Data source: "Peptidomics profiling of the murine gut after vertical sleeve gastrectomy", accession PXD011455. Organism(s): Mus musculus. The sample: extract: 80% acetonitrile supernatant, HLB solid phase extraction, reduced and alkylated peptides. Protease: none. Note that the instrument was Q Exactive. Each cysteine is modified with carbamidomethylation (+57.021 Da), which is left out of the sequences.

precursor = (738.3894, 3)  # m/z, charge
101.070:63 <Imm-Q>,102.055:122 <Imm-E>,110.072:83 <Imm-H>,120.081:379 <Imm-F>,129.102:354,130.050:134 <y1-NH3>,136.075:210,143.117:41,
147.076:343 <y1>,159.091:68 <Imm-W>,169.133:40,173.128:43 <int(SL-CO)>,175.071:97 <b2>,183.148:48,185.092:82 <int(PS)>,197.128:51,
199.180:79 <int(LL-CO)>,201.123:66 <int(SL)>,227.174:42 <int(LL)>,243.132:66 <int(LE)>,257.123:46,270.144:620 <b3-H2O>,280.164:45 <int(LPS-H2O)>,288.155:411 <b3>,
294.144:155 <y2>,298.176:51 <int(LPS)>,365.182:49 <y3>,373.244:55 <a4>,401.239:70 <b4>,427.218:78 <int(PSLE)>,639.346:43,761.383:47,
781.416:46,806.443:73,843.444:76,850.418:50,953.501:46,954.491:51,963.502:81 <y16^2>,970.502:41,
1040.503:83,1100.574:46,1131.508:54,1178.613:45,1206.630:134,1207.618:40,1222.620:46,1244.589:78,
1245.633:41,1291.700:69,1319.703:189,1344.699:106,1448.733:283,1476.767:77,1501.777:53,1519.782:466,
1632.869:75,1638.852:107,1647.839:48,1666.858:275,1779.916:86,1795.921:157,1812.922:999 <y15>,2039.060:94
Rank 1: SSLLPSLETWKQHVLEAFQ
Estimated probability: 90%
Molecular formula: C102H157N25O30
Backbone bonds with an ion: 6 of 18
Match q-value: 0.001
From protein: D-3-phosphoglycerate dehydrogenase (Phgdh, Q61753)
Position in protein: 512-530
Stretches of unproven order: P5-E16